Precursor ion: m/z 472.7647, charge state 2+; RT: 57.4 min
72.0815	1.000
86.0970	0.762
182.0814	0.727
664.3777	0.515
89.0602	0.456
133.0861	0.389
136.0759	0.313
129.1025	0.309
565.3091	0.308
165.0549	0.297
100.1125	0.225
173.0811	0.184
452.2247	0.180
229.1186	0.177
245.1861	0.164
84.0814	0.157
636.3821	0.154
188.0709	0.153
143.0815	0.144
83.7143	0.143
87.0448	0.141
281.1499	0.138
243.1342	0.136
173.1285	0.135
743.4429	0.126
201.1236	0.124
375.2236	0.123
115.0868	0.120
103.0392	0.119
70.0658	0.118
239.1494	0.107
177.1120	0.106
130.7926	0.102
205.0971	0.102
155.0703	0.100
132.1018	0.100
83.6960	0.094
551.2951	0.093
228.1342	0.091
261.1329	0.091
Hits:
* GTHGVIVVY	secure, 99%
Molecular formula: C44H69N11O12
Mass error: +2.3 ppm
Cleavages seen: 4 of 8
Species: Homo sapiens
Observed mass: 943.515 Da
Ion assignments:
mz,ion
72.0815,immonium V
86.0970,immonium L/I
136.0759,immonium Y
182.0814,y1
281.1499,y2
452.2247,b5
565.3091,b6
636.3821,a7
664.3777,b7

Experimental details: Sample from Homo sapiens. Experimental condition: material: lung tumor tissue; clinical group: non-small cell lung carcinoma; extract: MHC class I immunoprecipitation (W6/32), eluted peptides. No enzymatic digestion preceded the measurement of these peptides. The instrument in this experiment was orbitrap.